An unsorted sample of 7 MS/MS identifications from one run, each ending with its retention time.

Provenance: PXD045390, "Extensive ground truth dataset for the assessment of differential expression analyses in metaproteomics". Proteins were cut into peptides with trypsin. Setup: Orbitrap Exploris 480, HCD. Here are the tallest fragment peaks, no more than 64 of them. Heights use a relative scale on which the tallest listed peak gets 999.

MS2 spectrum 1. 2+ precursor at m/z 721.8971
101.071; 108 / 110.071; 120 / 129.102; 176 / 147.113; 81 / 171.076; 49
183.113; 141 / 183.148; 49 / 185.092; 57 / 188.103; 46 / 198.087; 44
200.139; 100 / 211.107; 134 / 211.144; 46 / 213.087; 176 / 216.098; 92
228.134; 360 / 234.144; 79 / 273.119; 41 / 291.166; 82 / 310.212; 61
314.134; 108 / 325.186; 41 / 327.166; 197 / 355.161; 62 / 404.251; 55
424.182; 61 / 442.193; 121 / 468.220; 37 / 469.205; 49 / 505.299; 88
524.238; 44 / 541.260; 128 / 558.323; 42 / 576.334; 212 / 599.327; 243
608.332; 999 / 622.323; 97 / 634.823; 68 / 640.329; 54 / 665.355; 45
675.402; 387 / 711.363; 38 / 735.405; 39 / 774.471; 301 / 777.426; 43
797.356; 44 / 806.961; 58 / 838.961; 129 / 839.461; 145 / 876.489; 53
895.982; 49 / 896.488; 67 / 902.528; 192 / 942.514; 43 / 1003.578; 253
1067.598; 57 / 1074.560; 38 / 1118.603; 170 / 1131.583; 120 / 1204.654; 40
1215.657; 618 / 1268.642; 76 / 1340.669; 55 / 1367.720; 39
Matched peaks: 608.332 y(12)++, 1215.657 y(12), 675.402 y(7), 228.134 b(2), 774.471 y(8), 1003.578 y(10), 599.327 y(12)-H2O++, 576.334 y(6), 902.528 y(9), 129.102 y(1)-H2O, 213.087 int. PD, 1118.603 y(11), 211.107 b(2)-NH3, 541.260 b(5), 442.193 int. PDTQ, 101.071 imm. Q, 314.134 int. PDT, 200.139 a(2), 505.299 y(5), 291.166 y(3), 147.113 y(1), 234.144 y(2), 185.092 int. PD-CO, 404.251 y(4), 640.329 int. PDTQVV, 665.355 y(13)++, 524.238 b(5)-NH3, 558.323 y(6)-H2O, 325.186 b(3)
Candidates:
* LNPDTQVVATLGSK	secure, 99%
Another precursor seems to contribute: QSGVNPIVVHGGGPQIGAM(ox)LSK, charge 3, m/z 721.39; its peaks: 216.098 b(2), 273.119 b(3), 622.323 y(6), 735.405 y(7), 1074.560 y(11), 1131.583 y(12), 1268.642 y(13)
Retention time: 76.5 min

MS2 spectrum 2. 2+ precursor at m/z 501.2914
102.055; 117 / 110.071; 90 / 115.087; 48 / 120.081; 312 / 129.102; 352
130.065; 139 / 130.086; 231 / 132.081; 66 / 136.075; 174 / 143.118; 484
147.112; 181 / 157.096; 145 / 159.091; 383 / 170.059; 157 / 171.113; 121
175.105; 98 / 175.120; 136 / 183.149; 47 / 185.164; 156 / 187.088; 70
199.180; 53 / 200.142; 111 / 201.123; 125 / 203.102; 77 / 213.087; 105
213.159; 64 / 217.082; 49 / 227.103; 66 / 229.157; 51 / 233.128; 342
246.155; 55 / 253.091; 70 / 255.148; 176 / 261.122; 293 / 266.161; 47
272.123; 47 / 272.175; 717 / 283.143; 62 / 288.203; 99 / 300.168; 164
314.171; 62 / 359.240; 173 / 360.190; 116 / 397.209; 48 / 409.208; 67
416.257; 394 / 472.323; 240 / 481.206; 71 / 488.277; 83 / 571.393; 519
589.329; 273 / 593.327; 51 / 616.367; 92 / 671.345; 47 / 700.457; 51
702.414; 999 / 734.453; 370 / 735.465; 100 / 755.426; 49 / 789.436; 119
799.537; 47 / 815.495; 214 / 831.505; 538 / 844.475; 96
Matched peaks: 702.414 y(6), 272.175 a(2), 159.091 imm. W, 589.329 y(5), 815.495 y(7), 359.240 y(3), 300.168 b(2), 175.120 y(1), 102.055 imm. E, 488.277 y(4), 314.171 int. ELA, 246.155 y(2)
Candidates:
* WILTELAR	secure, 99%
Retention time: 100.0 min

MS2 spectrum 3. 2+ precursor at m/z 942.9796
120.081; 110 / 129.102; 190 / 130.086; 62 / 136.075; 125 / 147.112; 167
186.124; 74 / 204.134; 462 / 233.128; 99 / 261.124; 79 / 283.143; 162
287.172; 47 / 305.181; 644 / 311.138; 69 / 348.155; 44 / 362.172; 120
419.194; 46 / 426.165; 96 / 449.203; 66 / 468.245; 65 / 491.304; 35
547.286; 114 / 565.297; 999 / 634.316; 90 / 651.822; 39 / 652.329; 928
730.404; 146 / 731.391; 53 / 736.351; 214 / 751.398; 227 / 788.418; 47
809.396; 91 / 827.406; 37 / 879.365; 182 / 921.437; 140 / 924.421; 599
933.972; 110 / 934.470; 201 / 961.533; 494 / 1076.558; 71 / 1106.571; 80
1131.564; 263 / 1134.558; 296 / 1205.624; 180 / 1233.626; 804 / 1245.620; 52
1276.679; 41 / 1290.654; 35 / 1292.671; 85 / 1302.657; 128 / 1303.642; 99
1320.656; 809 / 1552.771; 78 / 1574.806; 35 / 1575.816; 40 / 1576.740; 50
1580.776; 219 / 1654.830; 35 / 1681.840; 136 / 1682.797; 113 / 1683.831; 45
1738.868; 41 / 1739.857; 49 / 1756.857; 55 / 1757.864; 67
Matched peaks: 565.297 y(5), 652.329 y(6), 1320.656 b(11), 1233.626 b(10), 305.181 y(3), 924.421 b(7), 961.533 y(9), 204.134 y(2), 1134.558 b(9), 751.398 y(7), 1580.776 b(13), 934.470 precursor-NH3++, 129.102 y(1)-H2O, 1205.624 a(10), 147.112 y(1), 283.143 a(2), 730.404 y(13)++, 1302.657 b(11)-H2O, 136.075 imm. Y, 362.172 int. PYT, 547.286 y(5)-H2O, 120.081 imm. F, 933.972 precursor-H2O++, 1303.642 b(11)-NH3, 233.128 int. PY-CO, 426.165 b(3), 809.396 b(6), 634.316 y(6)-H2O, 261.124 int. PY, 1552.771 a(13), 186.124 y(2)-H2O, 1076.558 y(10), 311.138 b(2), 449.203 int. SPYT, 468.245 y(4), 130.086 y(1)-NH3, 287.172 y(3)-H2O, 419.194 int. PYTG, 348.155 int. SPY, 1575.816 y(14) iso1, 651.822 b(11)-H2O++, 1574.806 y(14)
Candidates:
* FYDLNRDPIVSPYTGK	secure, 99%
Retention time: 86.4 min

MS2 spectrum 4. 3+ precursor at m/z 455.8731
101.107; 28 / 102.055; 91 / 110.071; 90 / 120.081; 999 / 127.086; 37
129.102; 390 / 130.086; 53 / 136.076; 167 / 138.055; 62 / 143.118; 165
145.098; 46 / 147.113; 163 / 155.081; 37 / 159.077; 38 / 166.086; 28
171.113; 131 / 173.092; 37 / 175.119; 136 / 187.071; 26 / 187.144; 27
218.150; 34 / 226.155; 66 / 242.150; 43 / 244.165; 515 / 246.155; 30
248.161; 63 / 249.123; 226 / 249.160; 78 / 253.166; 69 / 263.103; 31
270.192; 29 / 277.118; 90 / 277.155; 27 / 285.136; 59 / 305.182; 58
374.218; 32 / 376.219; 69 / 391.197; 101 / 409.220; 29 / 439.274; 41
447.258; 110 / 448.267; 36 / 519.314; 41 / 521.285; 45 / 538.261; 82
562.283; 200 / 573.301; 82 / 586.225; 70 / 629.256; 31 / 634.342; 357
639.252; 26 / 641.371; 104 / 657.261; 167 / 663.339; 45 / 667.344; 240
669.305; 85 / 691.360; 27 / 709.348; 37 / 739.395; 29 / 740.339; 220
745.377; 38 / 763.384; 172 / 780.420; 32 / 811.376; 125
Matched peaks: 120.081 imm. F, 129.102 y(1)-H2O, 562.283 y(6), 657.261 b(6), 147.113 y(1), 447.258 y(5), 102.055 imm. E, 110.071 imm. H, 586.225 b(5), 376.219 y(4), 285.136 b(2), 305.182 y(3), 130.086 y(1)-NH3, 709.348 y(7), 218.150 y(2), 101.107 imm. K, 639.252 b(6)-H2O
Candidates:
* FHDGEAFDAASAK	secure, 99%
Another precursor seems to contribute: VAAMEYAR, charge 2, m/z 455.73; its peaks: 171.113 b(2), 175.119 y(1), 242.150 b(3), 246.155 y(2), 409.220 y(3), 538.261 y(4), 669.305 y(5), 740.339 y(6), 811.376 y(7)
Retention time: 47.3 min

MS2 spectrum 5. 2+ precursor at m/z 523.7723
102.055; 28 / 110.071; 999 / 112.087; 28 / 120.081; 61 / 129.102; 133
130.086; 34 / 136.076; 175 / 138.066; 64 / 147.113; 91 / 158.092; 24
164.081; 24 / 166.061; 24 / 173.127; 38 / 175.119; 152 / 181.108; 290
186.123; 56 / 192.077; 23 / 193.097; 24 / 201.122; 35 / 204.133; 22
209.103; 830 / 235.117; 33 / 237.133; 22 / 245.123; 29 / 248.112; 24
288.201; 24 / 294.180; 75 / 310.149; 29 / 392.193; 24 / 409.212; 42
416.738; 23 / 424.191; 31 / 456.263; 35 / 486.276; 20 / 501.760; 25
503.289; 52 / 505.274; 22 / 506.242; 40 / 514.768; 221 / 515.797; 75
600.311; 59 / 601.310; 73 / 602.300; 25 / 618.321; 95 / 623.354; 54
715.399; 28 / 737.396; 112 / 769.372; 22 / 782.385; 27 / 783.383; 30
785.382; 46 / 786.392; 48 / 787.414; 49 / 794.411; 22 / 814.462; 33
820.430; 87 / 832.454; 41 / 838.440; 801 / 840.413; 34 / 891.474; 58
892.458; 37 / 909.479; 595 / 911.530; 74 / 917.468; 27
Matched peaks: 110.071 imm. H, 209.103 b(2), 838.440 y(7), 909.479 y(8), 181.108 a(2), 514.768 precursor-H2O++, 175.119 y(1), 737.396 y(6), 820.430 y(7)-H2O, 120.081 imm. F, 891.474 y(8)-H2O, 623.354 y(5), 785.382 b(7), 409.212 y(3), 892.458 y(8)-NH3, 424.191 b(4), 245.123 y(2)-NH3, 310.149 b(3), 112.087 imm. R-NH3, 392.193 y(3)-NH3, 158.092 y(1)-NH3, 505.274 y(4)-NH3
Candidates:
* HATNTLFSR	secure, 99%
Retention time: 42.1 min

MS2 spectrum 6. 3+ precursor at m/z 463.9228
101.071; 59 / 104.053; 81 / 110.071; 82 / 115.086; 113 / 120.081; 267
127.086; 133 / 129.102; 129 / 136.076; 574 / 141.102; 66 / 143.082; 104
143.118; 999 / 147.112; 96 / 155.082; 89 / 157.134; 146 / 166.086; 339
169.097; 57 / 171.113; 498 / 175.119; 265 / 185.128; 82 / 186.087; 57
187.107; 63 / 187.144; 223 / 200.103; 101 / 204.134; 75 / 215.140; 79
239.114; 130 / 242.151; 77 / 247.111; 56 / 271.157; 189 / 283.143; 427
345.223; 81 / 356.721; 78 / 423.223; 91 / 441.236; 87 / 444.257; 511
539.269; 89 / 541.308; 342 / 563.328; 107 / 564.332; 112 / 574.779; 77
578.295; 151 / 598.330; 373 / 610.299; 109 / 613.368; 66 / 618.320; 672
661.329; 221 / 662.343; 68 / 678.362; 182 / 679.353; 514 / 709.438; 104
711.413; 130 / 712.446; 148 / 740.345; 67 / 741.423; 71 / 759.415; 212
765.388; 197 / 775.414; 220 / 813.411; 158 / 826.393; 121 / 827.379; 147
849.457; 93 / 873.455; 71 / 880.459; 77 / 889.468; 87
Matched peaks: 444.257 y(4), 598.330 y(6), 541.308 y(5), 175.119 y(1), 661.329 b(6)-H2O, 271.157 y(5)++, 578.295 b(5), 711.413 y(7), 239.114 b(2), 441.236 int. PELT, 110.071 imm. H
Candidates:
* THPELTLGPPTAR	secure, 99%
Retention time: 61.2 min

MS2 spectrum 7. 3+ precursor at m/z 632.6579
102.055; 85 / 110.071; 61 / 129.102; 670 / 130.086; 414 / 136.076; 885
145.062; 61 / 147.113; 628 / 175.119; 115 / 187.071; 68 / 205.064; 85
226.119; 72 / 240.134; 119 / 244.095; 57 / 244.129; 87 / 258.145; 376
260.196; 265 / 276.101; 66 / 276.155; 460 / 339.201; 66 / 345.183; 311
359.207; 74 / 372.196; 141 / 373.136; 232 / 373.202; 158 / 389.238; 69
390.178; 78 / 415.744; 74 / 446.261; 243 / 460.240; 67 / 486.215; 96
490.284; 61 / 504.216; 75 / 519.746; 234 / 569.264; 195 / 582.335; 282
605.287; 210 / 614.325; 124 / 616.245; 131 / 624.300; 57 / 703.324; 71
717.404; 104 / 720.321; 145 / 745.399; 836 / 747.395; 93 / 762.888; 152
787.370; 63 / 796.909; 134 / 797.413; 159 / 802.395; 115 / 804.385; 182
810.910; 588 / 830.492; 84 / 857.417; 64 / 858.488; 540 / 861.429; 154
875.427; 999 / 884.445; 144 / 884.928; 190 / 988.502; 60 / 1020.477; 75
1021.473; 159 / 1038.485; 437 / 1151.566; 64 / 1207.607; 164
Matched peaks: 875.427 y(7), 136.076 imm. Y, 745.399 b(7), 129.102 y(1)-H2O, 147.113 y(1), 810.910 b(14)++, 858.488 b(8), 276.155 y(2), 1038.485 y(8), 130.086 y(1)-NH3, 258.145 y(2)-H2O, 345.183 y(5)++, 582.335 b(6), 519.746 y(8)++, 804.385 y(6), 1207.607 b(11), 373.202 b(7)++, 762.888 y(12)++, 372.196 b(4), 802.395 b(14)-NH3++, 717.404 a(7), 102.055 imm. E, 830.492 a(8), 1020.477 y(8)-H2O, 187.071 int. AD, 857.417 y(7)-H2O, 1151.566 y(9), 145.062 b(2)
Candidates:
* GSARPLYIYADRQEEK	secure, 99%
Retention time: 49.0 min